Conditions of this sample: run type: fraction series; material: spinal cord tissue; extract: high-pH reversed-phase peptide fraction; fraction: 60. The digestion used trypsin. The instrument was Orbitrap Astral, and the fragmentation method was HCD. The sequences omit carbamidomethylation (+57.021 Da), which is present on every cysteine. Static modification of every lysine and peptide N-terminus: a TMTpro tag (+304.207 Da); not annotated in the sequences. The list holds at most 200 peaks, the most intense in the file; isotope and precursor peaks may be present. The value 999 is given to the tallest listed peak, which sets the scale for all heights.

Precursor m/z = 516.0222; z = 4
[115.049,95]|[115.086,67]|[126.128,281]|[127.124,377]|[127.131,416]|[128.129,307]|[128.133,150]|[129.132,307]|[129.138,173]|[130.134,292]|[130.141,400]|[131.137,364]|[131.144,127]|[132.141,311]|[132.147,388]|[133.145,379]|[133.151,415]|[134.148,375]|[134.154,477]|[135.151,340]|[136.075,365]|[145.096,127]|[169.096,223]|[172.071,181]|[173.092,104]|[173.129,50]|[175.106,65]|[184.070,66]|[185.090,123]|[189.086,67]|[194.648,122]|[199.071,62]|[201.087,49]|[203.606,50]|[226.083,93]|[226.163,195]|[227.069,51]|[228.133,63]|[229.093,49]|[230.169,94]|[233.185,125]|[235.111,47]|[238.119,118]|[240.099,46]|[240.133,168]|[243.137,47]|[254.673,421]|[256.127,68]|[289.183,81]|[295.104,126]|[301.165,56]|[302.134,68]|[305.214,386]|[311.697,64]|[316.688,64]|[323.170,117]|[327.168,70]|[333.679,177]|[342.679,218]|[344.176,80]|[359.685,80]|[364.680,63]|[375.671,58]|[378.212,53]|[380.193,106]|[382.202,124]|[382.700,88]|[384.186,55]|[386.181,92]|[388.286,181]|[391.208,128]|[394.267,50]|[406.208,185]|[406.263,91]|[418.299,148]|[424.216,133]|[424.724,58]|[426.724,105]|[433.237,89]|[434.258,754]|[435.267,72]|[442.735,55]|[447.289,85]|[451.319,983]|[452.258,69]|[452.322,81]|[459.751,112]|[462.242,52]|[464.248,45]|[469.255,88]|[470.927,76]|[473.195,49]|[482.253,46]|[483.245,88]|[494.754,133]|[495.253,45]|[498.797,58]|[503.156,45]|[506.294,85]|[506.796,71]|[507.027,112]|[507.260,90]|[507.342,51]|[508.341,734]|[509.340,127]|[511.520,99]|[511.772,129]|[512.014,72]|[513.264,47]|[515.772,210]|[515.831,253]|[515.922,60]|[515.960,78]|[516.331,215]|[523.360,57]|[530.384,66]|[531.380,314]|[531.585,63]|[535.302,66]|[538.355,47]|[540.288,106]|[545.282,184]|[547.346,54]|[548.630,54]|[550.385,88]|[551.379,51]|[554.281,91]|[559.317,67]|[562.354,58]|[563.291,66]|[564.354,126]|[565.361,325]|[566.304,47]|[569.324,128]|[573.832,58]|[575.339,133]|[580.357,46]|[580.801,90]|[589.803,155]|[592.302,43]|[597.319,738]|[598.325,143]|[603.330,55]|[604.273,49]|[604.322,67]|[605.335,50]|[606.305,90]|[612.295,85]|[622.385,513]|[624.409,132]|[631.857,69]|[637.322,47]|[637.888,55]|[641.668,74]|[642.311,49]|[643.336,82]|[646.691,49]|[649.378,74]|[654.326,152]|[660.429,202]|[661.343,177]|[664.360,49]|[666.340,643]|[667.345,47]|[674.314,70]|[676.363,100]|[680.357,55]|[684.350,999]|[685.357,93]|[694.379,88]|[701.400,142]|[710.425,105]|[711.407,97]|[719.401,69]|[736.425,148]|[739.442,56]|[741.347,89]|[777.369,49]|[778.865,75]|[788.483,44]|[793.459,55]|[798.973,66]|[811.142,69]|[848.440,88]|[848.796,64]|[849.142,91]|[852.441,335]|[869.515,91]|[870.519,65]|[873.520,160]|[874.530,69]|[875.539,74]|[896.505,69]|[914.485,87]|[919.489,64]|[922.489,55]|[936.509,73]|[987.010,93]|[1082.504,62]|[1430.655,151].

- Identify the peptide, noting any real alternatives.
  EYSPAATTAENGGGK - 99%

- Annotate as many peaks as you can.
  451.319 [y1 +K]; 226.163 [y1^2]; 508.341 [y2 +G]; 254.673 [y2^2]; 565.361 [y3 +G]; 622.385 [y4 +G]; 311.697 [y4^2]; 736.425 [y5 +N]; 433.237 [y6^2 +E]; 936.509 [y7 +A]; 434.258 [b1 +E]; 597.319 [b2 +Y]; 684.350 [b3 +S]; 852.441 [b5 +PA]; 547.346 [y3-18]; 719.401 [y5-17]; 848.440 [y6-17]; 424.724 [y6-17^2]; 459.751 [y7-18^2]; 680.357 [y12-18^2]; 666.340 [b3-18]; 406.263 [a1]; 569.324 [a2]; 511.520 [prec-18^4]; 115.049 [internal GG]; 145.096 [internal AT-28]; 169.096 [internal PA]; 172.071 [internal NG]; 173.092 [internal AT]; 185.090 [internal SP]; 201.087 [internal AE]; 229.093 [internal NGG]; 238.119 [internal SPA-18]; 240.133 [internal PAA]; 256.127 [internal SPA]; 302.134 [internal TAE]; 327.168 [internal SPAA]; 513.264 [internal PAATTA]; 136.075 [immonium Y]; 305.214 [whole tag]; 126.128 [reporter ion]; 127.124 [reporter ion]; 127.131 [reporter ion]; 128.129 [reporter ion]; 128.133 [reporter ion]; 129.132 [reporter ion]; 129.138 [reporter ion]; 130.134 [reporter ion]; 130.141 [reporter ion]; 131.137 [reporter ion]; 131.144 [reporter ion]; 132.141 [reporter ion]; 132.147 [reporter ion]; 133.145 [reporter ion]; 133.151 [reporter ion]; 134.148 [reporter ion]; 134.154 [reporter ion]; 135.151 [reporter ion]; 452.322 [y1 M+1]; 509.340 [y2 M+1]; 511.772 [prec-18^4 M+1]; 598.325 [b2 M+1]; 667.345 [b3-18 M+1]; 685.357 [b3 M+1]